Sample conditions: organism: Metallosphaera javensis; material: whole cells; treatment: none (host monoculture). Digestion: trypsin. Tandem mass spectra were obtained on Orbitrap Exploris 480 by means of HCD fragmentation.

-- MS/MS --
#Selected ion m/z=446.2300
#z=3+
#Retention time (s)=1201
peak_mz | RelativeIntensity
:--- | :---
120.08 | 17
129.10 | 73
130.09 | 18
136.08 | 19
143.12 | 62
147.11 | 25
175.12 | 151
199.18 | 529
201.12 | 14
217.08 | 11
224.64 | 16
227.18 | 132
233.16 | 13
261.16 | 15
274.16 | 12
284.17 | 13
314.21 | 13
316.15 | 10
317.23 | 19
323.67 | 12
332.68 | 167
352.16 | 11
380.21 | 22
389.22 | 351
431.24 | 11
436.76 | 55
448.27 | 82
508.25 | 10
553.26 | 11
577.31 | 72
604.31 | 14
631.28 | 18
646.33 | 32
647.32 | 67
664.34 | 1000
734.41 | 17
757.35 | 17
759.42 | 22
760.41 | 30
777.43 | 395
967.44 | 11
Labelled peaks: 147.11 -> y1+, 261.16 -> y2+, 553.26 -> y4+, 967.44 -> y8+, 129.10 -> y1-H2O+, 130.09 -> y1-NH3+, 143.12 -> a2+, 136.08 -> immonium Y
Putative peptide: LGAKGEVEYENK
Confidence: 0.90
Other contenders: none close
Formula: C58H93N15O21
Calculated mass: 1335.6670 Da
Precursor mass error: +0.8 ppm
Bonds covered: 4 of 11
Precursor neutral mass: 1335.668 Da